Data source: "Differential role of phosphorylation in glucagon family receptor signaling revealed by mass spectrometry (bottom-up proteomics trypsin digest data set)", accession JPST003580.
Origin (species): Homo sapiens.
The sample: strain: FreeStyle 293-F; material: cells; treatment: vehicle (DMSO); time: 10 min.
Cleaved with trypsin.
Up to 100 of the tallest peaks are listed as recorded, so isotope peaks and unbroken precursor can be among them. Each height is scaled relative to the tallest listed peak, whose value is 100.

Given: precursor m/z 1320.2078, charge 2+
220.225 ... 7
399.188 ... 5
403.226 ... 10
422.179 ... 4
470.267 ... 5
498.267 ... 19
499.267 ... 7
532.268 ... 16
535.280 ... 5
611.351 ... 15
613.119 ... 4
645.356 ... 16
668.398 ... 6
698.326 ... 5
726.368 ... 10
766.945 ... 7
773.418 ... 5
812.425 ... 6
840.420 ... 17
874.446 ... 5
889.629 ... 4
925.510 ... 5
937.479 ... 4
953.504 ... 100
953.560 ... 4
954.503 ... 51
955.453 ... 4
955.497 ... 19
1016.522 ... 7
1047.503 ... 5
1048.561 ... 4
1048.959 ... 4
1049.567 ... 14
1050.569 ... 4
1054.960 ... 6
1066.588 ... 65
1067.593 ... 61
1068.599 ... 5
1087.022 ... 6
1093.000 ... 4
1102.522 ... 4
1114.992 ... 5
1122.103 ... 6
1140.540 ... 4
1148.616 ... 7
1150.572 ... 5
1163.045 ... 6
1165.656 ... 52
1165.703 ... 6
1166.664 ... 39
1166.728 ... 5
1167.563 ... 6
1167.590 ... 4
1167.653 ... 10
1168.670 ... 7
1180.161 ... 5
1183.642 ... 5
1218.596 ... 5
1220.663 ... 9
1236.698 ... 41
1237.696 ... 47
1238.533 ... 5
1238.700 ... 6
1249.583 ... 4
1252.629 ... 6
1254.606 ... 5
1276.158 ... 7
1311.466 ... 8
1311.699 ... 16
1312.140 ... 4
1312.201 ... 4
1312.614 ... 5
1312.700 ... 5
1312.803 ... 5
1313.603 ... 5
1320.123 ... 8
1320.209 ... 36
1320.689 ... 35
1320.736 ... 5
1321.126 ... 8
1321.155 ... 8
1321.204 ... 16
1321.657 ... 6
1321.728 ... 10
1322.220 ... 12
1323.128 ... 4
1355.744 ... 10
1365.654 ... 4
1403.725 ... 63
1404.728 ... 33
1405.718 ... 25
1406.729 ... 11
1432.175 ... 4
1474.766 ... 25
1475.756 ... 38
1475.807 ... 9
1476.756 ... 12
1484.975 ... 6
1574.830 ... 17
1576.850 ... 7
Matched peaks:
- y3 +EVR, 403.23
- y4 +E, 532.27
- y5 +I, 645.36
- y6 +Q, 773.42
- y9 +FEV, 1148.62
- y12 +PGT, 1403.73
- y13 +A, 1474.77
- b4, 498.27
- b5 +I, 611.35
- b6 +D, 726.37
- b7 +N, 840.42
- b8 +L, 953.50
- b9 +I, 1066.59
- b10 +V, 1165.66
- b11 +A, 1236.70
- b9-H2O, 1048.56
- b9-NH3, 1049.57
- a7, 812.43
- a8, 925.51
- prec-NH3++, 1311.70
- prec++, 1320.21
- b4 iso1, 499.27
- b8 iso1, 954.50
- b9-NH3 iso1, 1050.57
- b9 iso1, 1067.59
- b9 iso2, 1068.60
- b10 iso1, 1166.66
- b11 iso1, 1237.70
- b11 iso2, 1238.70
- prec-NH3++ iso1, 1312.20
- prec-NH3++ iso2, 1312.70
- y12 iso1, 1404.73
Best match: (+57.02)-INNVIDNLIVAPGTFEVQIEEVR
Reliability: 0.75
Could also be: n/a
Neutral mass: 2638.401 Da